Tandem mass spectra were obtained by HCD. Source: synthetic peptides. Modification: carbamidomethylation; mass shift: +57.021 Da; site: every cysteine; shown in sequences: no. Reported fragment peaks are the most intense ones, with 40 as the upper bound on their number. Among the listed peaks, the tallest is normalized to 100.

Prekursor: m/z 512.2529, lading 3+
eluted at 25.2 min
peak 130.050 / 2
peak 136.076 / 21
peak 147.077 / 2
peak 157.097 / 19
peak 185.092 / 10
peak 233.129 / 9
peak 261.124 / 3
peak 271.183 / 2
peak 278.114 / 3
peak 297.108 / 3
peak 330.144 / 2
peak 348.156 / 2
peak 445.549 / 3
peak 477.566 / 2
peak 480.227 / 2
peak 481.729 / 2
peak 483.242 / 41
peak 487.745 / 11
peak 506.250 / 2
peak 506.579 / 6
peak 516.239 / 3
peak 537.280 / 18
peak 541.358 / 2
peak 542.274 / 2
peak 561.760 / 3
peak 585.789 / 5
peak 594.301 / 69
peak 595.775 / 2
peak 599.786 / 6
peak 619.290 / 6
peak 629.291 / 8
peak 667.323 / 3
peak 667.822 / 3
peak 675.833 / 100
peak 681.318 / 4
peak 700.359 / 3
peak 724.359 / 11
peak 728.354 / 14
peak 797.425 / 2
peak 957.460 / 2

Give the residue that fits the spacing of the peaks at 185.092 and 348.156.
Observed 163.064, residue mass 163.063, matched to tyrosine (Y).

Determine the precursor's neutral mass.
Result 1533.737 Da; calc: (m/z − 1.00728) × 3.

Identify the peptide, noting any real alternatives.
SPYNVCSGERRPL (0.99)

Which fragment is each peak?
541.36: y4, 271.18: y4 2+, 487.75: y8 2+, 537.28: y9 2+, 594.30: y10 2+, 675.83: y11 2+, 724.36: y12 2+, 483.24: y12 3+, 185.09: b2, 348.16: b3, 797.43: y7-NH3, 957.46: y8-NH3, 585.79: y10-NH3 2+, 667.32: y11-NH3 2+, 330.14: b3-H2O, 157.10: a2, 506.25: p-H2O 3+, 506.58: p-NH3 3+, 233.13: internal-PY-CO, 261.12: internal-PY, 278.11: internal-YN, 136.08: immonium Y, 667.82: y11-NH3 2+ iso1